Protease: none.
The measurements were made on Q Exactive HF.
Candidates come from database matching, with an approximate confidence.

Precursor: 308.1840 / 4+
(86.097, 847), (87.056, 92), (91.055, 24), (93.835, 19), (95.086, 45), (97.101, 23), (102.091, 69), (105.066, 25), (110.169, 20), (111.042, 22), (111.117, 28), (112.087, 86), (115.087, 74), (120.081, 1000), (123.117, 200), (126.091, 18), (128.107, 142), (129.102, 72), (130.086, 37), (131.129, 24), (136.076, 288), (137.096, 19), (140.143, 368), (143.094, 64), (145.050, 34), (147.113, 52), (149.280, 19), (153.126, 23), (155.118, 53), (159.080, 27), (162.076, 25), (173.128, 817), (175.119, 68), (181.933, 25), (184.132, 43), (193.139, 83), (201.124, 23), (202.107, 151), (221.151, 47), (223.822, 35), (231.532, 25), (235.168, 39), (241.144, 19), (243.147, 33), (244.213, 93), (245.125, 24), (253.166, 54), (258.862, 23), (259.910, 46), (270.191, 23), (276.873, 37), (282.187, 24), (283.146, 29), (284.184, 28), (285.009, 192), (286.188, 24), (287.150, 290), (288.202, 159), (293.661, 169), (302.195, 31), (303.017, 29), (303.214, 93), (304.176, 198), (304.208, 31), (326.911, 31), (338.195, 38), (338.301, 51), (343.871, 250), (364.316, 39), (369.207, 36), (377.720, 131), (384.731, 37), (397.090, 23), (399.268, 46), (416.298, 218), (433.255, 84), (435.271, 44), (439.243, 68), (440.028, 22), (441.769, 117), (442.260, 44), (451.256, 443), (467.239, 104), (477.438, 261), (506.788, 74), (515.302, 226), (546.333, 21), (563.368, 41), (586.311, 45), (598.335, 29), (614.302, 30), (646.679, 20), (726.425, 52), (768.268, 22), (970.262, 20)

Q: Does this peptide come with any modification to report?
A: Modifications to report: none.

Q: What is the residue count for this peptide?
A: Residues: 9.

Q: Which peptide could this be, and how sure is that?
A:
* SIFRYFLRK [high]

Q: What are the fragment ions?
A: 86.097 is immonium L/I, 112.087 is immonium R-NH3, 120.081 is immonium F, 129.102 is y1-H2O, 130.086 is y1-NH3, 136.076 is immonium Y, 147.113 is y1, 173.128 is a2, 201.124 is b2, 270.191 is int(LR), 282.187 is y4^2, 286.188 is y2-NH3, 303.214 is y2, 304.176 is int(FR), 343.871 is y7^3, 399.268 is y3-NH3, 416.298 is y3, 433.255 is y6-NH3^2, 441.769 is y6^2, 467.239 is int(FRY), 506.788 is y7-NH3^2, 515.302 is y7^2, 563.368 is y4, 726.425 is y5

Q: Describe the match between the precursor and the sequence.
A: By calculation the m/z is 308.1843, which means an error of -0.9 ppm.

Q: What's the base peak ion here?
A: m/z 120.081 is immonium F: the immonium ion of phenylalanine.